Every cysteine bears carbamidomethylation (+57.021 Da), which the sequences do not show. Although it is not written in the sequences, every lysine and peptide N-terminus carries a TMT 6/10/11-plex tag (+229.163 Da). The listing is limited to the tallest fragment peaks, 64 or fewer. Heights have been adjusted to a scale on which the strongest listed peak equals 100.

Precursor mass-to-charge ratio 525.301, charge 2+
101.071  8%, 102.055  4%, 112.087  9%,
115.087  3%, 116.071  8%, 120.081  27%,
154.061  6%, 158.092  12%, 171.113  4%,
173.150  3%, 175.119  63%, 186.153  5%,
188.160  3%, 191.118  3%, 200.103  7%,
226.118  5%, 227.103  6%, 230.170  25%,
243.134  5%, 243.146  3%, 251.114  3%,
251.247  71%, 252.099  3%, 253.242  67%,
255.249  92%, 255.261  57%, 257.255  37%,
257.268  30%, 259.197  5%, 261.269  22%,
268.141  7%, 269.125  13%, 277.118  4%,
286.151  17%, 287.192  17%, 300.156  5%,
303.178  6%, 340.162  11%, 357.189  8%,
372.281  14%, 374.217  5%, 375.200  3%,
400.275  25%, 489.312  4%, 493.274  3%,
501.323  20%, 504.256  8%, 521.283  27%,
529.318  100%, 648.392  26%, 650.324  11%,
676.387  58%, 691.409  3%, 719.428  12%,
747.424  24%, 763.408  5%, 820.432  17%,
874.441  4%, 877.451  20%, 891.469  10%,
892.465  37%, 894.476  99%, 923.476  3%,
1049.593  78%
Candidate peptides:
  GLEFAQR (confidence 99%)
Modifications: only the fixed ones; Elemental formula: C44[13C]4H77N12[15N]O13; Explained intensity: 47%; Bonds covered: 6 of 6; Protein match: Fumarylacetoacetate hydrolase domain containing 2A (A0A3Q2FGK7); Position in protein: 83-89; Observed mass: 1048.587 Da
Fragment annotation: 529.318 -> b3 | 1049.593 -> precursor | 175.119 -> y1 | 676.387 -> b4 | 120.081 -> immonium F | 521.283 -> y4 | 648.392 -> a4 | 230.170 -> whole tag | 400.275 -> b2 | 747.424 -> b5 | 501.323 -> a3 | 287.192 -> b1 | 286.151 -> y2-NH3 | 372.281 -> a2 | 719.428 -> a5 | 158.092 -> y1-NH3 | 650.324 -> y5 | 112.087 -> immonium R-NH3 | 101.071 -> immonium Q | 504.256 -> y4-NH3 | 357.189 -> y3-NH3 | 303.178 -> y2 | 374.217 -> y3 | 763.408 -> y6 | 259.197 -> a1 | 102.055 -> immonium E

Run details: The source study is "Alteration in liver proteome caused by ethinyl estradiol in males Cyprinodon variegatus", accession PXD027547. The sample comes from Cyprinodon variegatus. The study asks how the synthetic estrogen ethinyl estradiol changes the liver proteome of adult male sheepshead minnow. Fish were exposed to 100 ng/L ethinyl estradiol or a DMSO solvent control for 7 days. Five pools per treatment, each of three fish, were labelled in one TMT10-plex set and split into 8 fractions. Conditions of this sample: run type: fraction series; material: liver; sex: male; TMT mix: 5 ethinyl estradiol 100 ng/L pools and 5 solvent control (DMSO) pools; time: 7 days exposure. The enzyme used for digestion was trypsin. The spectra were recorded on LTQ Orbitrap Elite.